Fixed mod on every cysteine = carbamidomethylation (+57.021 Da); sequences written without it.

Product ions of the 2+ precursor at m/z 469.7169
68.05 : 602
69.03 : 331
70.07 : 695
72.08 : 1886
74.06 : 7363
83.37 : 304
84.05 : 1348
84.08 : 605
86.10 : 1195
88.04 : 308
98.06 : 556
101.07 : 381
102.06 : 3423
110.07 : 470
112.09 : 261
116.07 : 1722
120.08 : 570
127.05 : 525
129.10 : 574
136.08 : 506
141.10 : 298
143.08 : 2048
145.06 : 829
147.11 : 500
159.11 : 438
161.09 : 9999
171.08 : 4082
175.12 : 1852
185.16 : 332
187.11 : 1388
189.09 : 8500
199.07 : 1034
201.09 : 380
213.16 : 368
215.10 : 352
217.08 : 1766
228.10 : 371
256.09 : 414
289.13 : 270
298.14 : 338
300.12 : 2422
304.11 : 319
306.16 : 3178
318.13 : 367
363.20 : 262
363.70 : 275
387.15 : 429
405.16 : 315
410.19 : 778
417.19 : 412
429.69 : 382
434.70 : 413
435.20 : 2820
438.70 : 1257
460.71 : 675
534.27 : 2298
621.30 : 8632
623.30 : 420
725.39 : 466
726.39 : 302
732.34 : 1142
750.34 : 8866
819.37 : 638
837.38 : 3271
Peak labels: 175.12 [y1]; 306.16 [y2]; 435.20 [y3]; 534.27 [y4]; 621.30 [y5]; 750.34 [y6]; 837.38 [y7]; 189.09 [b2]; 318.13 [b3]; 405.16 [b4]; 289.13 [y2-NH3]; 417.19 [y3-H2O]; 732.34 [y6-H2O]; 819.37 [y7-H2O]; 410.19 [y7-H2O++]; 171.08 [b2-H2O]; 300.12 [b3-H2O]; 387.15 [b4-H2O]; 74.06 [a1]; 161.09 [a2]; 460.71 [parent-H2O++]; 159.11 [int(SV-CO)]; 187.11 [int(SV)]; 199.07 [int(SE-H2O)]; 217.08 [int(SE)]; 304.11 [int(SES)]; 72.08 [V immonium]; 84.05 [E-H2O immonium]; 102.06 [E immonium]; 112.09 [R-NH3 immonium]
Call: TSESVEMR, probability 99%
Modifications: none
Calculated monoisotopic mass: 937.4175 Da
Error: +1.9 ppm
Measured neutral mass: 937.419 Da
Residues whose order the peaks leave open: none

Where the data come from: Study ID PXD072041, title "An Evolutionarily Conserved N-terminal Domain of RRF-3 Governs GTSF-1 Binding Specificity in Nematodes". Organisms in this study: Caenorhabditis briggsae and Pristionchus pacificus. The study tests whether the nematode GTSF-1 binds the RNA-dependent RNA polymerase RRF-3, rather than PIWI, across nematode species, and maps the binding domain. Immunoprecipitation with mass spectrometry of GTSF-1 from gravid adult lysates of C. briggsae and P. pacificus was compared with rabbit IgG control pull-downs or gtsf-1 deletion animals, with 4 biological replicates. The sample: material: whole animals (gravid adults); genotype: wild type; treatment: IgG control (rabbit IgG); time: adult; extract: immunoprecipitation. Digestion was done with trypsin. Fragmentation: HCD; instrument: Q Exactive Plus.